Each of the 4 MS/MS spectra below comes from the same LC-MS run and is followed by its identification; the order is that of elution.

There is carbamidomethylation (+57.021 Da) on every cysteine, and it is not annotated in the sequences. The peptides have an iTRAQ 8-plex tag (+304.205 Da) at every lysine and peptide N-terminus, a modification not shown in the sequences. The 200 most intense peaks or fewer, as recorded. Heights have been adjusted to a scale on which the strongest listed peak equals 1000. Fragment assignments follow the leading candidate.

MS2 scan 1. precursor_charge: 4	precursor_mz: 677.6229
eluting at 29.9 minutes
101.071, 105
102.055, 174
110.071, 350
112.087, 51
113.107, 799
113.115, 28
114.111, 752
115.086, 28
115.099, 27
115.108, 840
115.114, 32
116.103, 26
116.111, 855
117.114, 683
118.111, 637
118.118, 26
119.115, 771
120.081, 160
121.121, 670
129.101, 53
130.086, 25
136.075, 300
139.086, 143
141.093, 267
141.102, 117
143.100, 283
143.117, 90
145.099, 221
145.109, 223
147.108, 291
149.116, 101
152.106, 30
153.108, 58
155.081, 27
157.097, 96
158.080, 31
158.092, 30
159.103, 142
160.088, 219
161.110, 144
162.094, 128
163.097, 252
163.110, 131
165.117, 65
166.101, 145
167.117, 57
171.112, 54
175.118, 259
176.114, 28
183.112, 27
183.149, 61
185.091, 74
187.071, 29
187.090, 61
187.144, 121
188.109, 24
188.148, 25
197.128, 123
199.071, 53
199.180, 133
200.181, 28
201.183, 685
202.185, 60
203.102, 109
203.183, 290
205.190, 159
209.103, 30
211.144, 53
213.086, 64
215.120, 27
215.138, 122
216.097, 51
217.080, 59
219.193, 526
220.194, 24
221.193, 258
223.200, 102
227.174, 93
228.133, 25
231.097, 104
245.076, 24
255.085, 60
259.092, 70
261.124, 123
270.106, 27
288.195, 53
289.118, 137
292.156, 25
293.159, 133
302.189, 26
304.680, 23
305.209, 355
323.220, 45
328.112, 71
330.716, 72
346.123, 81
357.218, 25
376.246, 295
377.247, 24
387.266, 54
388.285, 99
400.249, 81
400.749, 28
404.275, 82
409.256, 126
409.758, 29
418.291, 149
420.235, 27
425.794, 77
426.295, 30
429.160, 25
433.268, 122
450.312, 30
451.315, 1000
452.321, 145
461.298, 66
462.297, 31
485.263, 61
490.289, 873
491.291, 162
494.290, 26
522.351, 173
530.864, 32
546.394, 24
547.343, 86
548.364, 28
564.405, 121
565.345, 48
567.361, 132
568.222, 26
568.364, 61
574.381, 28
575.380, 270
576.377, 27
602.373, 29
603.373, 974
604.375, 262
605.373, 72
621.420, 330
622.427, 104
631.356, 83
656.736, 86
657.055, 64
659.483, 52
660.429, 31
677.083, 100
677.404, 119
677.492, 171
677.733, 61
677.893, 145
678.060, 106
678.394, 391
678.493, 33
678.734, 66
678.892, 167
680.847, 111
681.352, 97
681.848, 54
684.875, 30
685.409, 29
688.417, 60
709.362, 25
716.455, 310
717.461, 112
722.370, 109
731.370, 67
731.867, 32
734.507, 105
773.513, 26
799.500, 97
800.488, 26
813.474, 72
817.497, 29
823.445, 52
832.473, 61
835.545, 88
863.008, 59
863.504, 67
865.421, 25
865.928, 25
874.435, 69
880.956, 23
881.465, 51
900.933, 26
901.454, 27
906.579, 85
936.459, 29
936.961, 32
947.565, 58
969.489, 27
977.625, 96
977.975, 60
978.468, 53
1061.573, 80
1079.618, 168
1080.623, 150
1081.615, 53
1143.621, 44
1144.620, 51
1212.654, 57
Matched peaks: y_1 +K (451.315), y_2 +L (564.405), y_3 +G (621.420), y_4 +I (734.507), y_5 +T (835.545), y_6 +A (906.579), y_7 +A (977.625), y_13²⁺ (823.445), y_14²⁺ +D (880.956), b_1 +A (376.246), b_2 +G (433.268), b_3 +G (490.289), b_4 +I (603.373), b_5 +I (716.455), b_6 +T (817.497), b_8 +ED (1061.573), b_14²⁺ (865.421), b_15²⁺ +A (900.933), b_16²⁺ +A (936.459), b_6-H2O (799.500), b_9-H2O (1144.620), b_17-H2O²⁺ (977.975), a_4 (575.380), int(GGI) (228.133), int(TED-H2O) (328.112), int(TED) (346.123), immonium E (102.055), immonium H (110.071), whole tag (305.209), tag reporter (113.107), tag reporter (113.115), tag reporter (114.111), tag reporter (115.108), tag reporter (115.114), tag reporter (116.103), tag reporter (116.111), tag reporter (117.114), tag reporter (118.111), tag reporter (118.118), tag reporter (119.115), tag reporter (121.121), b_1 iso1 (377.247), y_1 iso1 (452.321), b_3 iso1 (491.291), b_4 iso1 (604.375), b_4 iso2 (605.373), y_3 iso1 (622.427), b_5 iso1 (717.461), b_14²⁺ iso1 (865.928), y_14²⁺ iso1 (881.465), b_16²⁺ iso1 (936.961)
Sequence: AGGIITEDTAMNNHAATIGLK as its M+1 isotope (near certain, 98%)

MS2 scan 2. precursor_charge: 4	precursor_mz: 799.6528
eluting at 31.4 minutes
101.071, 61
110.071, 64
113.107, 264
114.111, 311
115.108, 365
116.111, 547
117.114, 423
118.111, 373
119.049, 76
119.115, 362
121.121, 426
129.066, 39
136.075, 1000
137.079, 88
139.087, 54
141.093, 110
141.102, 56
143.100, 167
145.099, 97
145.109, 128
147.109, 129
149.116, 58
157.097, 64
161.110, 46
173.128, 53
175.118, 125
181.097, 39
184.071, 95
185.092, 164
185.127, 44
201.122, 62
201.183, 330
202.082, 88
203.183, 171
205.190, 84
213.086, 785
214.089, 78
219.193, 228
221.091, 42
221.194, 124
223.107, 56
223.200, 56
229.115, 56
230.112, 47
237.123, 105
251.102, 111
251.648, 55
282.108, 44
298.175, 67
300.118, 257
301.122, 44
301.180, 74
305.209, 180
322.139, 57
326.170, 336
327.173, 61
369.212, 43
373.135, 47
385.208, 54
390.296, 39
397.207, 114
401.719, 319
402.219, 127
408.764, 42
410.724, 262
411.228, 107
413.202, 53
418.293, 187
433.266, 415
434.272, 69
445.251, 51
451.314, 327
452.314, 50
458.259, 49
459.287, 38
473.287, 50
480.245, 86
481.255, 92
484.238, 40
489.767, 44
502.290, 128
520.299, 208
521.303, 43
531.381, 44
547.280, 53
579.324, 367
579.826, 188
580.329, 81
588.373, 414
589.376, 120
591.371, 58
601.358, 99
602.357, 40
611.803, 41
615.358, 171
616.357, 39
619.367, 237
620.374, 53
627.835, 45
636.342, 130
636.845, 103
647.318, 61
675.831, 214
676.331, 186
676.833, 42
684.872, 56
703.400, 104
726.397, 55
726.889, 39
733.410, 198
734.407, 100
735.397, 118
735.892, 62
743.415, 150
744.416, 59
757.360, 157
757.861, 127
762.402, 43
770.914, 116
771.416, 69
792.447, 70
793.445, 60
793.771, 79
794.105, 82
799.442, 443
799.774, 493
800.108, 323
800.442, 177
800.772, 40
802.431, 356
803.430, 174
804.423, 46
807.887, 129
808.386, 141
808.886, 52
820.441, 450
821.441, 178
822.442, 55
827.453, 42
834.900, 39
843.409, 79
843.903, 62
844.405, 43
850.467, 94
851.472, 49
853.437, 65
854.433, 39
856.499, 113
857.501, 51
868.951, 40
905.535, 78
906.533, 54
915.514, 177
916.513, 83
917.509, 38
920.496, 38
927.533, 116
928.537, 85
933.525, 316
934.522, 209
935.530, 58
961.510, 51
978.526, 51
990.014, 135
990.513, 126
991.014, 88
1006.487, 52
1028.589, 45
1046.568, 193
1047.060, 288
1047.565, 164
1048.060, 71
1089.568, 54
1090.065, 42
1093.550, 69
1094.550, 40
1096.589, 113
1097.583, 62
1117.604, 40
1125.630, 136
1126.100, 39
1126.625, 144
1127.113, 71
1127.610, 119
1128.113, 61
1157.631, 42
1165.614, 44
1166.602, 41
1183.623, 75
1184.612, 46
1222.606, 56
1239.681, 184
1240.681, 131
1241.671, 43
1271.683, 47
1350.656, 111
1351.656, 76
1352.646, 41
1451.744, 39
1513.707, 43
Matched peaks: y_1 +K (451.314), y_2 +H (588.373), y_3 +D (703.400), y_4 +F (850.467), y_5 +Q (978.526), y_5²⁺ (489.767), y_6 +D (1093.550), y_6²⁺ (547.280), y_7²⁺ +E (611.803), y_8²⁺ +A (647.318), y_9 +G (1350.656), y_9²⁺ (675.831), y_10 +Y (1513.707), y_10²⁺ (757.360), y_11²⁺ +T (807.887), y_12²⁺ +A (843.409), b_1 +Q (433.266), b_2 +S (520.299), b_3 +V (619.367), b_4 +N (733.410), b_5 +S (820.441), b_6 +I (933.525), b_7 +Y (1096.589), b_8 +S (1183.623), y_5-NH3²⁺ (481.255), b_2-H2O (502.290), b_3-H2O (601.358), b_5-H2O (802.431), b_6-H2O (915.514), b_8-H2O (1165.614), b_8-NH3 (1166.602), a_3 (591.371), a_5 (792.447), a_6 (905.535), int(SPD-H2O) (282.108), int(SPD) (300.118), int(TYG) (322.139), int(PDL) (326.170), int(EDQ) (373.135), int(PDLA) (397.207), int(SPDL) (413.202), immonium Q (101.071), immonium H (110.071), immonium Y (136.075), whole tag (305.209), tag reporter (113.107), tag reporter (114.111), tag reporter (115.108), tag reporter (116.111), tag reporter (117.114), tag reporter (118.111), tag reporter (119.115), tag reporter (121.121), immonium Y iso1 (137.079), int(SPD) iso1 (301.122), int(PDL) iso1 (327.173), b_1 iso1 (434.272), y_1 iso1 (452.314), b_2 iso1 (521.303), y_2 iso1 (589.376), b_3-H2O iso1 (602.357), b_3 iso1 (620.374), y_9²⁺ iso1 (676.331), y_9²⁺ iso2 (676.833), b_4 iso1 (734.407), y_10²⁺ iso1 (757.861), a_5 iso1 (793.445), b_5-H2O iso1 (803.430), y_11²⁺ iso1 (808.386), y_11²⁺ iso2 (808.886), b_5 iso1 (821.441), b_5 iso2 (822.442), y_4 iso1 (851.472), a_6 iso1 (906.533), b_6-H2O iso1 (916.513), b_6-H2O iso2 (917.509), b_6 iso1 (934.522), b_6 iso2 (935.530), y_6 iso1 (1094.550), b_7 iso1 (1097.583), y_9 iso1 (1351.656)
Sequence: QSVNSIYSPDLATYGAEDQFDHK as its M+2 isotope (near certain, 99%)

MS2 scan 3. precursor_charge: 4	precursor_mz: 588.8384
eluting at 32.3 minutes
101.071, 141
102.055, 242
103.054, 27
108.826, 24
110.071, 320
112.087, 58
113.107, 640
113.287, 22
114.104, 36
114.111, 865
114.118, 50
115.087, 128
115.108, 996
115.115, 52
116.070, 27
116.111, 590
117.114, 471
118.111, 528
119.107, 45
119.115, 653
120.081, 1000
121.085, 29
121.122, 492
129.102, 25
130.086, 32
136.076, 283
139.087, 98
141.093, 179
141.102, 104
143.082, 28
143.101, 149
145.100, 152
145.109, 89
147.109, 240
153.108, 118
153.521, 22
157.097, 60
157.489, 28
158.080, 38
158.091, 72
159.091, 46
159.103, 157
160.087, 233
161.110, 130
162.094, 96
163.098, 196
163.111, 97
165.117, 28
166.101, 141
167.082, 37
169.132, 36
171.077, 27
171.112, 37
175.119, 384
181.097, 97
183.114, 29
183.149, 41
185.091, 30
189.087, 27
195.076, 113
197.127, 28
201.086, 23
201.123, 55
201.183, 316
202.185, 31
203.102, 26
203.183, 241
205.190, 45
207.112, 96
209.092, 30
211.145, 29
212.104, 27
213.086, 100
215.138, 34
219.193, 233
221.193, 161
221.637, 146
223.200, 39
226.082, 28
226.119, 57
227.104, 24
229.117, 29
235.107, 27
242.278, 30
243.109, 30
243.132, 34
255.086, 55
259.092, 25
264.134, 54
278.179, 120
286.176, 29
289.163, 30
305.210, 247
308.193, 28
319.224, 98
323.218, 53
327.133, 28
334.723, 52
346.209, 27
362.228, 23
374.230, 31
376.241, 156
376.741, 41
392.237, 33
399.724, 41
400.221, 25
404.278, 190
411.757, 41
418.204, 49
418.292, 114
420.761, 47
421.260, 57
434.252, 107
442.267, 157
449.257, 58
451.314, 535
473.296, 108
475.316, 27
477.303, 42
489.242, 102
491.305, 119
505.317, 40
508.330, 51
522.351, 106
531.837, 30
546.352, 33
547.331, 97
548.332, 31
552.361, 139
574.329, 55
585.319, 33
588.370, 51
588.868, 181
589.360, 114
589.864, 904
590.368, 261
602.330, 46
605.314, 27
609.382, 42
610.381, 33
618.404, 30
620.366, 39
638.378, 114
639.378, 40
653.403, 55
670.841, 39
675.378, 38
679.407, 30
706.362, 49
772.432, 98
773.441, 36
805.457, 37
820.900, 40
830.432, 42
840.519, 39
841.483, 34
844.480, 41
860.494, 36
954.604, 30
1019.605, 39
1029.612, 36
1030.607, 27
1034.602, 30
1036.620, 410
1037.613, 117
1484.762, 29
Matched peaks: y_1 +R (175.119), y_2 +N (289.163), y_5 +ITA (574.329), y_6 +T (675.378), y_7 +P (772.432), b_1 +H (442.267), b_1²⁺ (221.637), b_2²⁺ +L (278.179), b_3²⁺ +L (334.723), b_5 +TA (840.519), b_5²⁺ (420.761), b_6²⁺ +L (477.303), y_1-NH3 (158.091), b_4-H2O²⁺ (376.241), b_5-H2O²⁺ (411.757), immonium E (102.055), immonium H (110.071), immonium R-NH3 (112.087), whole tag (305.210), tag reporter (113.107), tag reporter (114.104), tag reporter (114.111), tag reporter (114.118), tag reporter (115.108), tag reporter (115.115), tag reporter (116.111), tag reporter (117.114), tag reporter (118.111), tag reporter (119.107), tag reporter (119.115), tag reporter (121.122), b_4-H2O²⁺ iso1 (376.741), b_5²⁺ iso1 (421.260), y_7 iso1 (773.441)
Sequence: HLLTALVEETPAPTITANR as its M+1 isotope (near certain, 99%)

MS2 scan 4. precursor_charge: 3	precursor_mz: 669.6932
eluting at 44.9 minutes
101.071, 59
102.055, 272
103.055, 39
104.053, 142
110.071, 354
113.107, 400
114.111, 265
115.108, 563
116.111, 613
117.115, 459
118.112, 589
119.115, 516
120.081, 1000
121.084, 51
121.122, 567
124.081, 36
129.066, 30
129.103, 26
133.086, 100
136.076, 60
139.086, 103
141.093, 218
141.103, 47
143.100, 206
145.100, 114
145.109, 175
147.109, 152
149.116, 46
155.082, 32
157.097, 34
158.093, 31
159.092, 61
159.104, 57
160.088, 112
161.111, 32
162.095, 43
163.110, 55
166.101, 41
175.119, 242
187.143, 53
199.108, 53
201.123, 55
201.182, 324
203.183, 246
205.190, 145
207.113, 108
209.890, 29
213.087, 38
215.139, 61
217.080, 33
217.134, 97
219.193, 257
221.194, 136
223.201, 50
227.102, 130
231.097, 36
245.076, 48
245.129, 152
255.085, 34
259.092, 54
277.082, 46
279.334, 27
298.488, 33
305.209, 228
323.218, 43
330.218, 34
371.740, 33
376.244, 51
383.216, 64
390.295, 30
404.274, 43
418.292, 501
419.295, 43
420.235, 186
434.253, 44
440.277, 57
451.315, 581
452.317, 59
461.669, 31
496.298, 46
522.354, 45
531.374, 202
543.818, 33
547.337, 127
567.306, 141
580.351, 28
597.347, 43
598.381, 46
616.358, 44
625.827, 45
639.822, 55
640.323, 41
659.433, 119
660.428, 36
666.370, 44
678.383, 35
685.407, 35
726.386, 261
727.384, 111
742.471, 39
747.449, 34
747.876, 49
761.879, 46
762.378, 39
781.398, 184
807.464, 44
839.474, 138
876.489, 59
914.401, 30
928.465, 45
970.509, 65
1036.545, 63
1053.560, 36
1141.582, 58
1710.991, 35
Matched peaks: y_1 +R (175.119), y_3 +AH (383.216), y_4 +L (496.298), y_5 +T (597.347), y_6 +E (726.386), y_7 +I (839.474), y_7²⁺ (420.235), y_8 +M (970.509), b_1 +I (418.292), b_2 +L (531.374), b_3 +Q (659.433), b_6 +TEM(ox) (1036.545), y_1-NH3 (158.093), b_4-H2O (742.471), a_1 (390.295), immonium Q (101.071), immonium E (102.055), immonium M (104.053), immonium H (110.071), whole tag (305.209), tag reporter (113.107), tag reporter (114.111), tag reporter (115.108), tag reporter (116.111), tag reporter (117.115), tag reporter (118.112), tag reporter (119.115), tag reporter (121.122), b_1 iso1 (419.295), y_6 iso1 (727.384)
Sequence: ILQTEM(ox)MIETLAHR as its M+1 isotope (near certain, 98%)

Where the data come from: Species of origin: Microcystis aeruginosa. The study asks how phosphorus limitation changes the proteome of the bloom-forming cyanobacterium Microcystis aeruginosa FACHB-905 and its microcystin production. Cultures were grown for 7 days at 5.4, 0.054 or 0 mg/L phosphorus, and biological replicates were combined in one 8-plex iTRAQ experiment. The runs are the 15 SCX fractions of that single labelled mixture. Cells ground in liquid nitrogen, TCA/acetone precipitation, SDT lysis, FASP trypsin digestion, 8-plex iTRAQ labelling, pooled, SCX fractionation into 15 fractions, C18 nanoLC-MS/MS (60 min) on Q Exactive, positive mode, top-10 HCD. Conditions of this sample: strain: FACHB-905; material: cells; medium: BG-11 with varied phosphorus; time: 7 days; mixed conditions: phosphorus 5.4 mg/L (2 replicates), 0.054 mg/L (3 replicates), 0 mg/L (3 replicates); fraction: SCX fraction 10. Enzyme: trypsin. Instrument used: Q Exactive HF. Fragmentation used: HCD.